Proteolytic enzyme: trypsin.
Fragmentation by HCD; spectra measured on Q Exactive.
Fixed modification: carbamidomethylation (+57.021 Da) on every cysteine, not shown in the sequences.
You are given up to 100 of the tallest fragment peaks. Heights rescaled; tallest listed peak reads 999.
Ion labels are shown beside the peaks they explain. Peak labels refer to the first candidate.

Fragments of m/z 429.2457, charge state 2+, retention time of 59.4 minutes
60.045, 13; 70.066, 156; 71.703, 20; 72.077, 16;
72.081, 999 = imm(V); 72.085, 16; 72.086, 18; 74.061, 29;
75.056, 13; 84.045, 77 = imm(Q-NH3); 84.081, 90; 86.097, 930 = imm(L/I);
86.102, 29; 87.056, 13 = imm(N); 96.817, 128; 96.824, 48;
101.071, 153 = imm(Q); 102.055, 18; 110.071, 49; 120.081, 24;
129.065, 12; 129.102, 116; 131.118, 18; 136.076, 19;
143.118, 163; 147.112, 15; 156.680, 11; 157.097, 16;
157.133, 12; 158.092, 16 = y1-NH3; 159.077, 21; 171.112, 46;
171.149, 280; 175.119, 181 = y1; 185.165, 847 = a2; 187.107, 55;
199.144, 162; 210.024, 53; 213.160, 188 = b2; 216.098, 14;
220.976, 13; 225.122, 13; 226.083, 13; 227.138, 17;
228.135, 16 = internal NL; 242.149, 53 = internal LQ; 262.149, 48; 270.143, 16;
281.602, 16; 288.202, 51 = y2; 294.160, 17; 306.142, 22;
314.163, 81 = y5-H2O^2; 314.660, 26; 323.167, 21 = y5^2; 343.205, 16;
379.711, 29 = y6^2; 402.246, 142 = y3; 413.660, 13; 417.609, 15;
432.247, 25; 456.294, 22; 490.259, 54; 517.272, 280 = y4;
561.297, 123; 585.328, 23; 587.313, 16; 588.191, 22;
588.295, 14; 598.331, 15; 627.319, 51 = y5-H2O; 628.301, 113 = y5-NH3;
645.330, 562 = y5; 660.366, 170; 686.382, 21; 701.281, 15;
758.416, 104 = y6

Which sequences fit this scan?
VLQDNLR
Confidence in the match: 0.99
Not ruled out: none in contention

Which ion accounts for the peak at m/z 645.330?
m/z 645.330 is identified as y5, representing the last 5 residues (QDNLR), charge 1+.

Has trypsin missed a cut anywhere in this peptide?
None present.

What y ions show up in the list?
y1, y2, y3, y4, y5 and y6.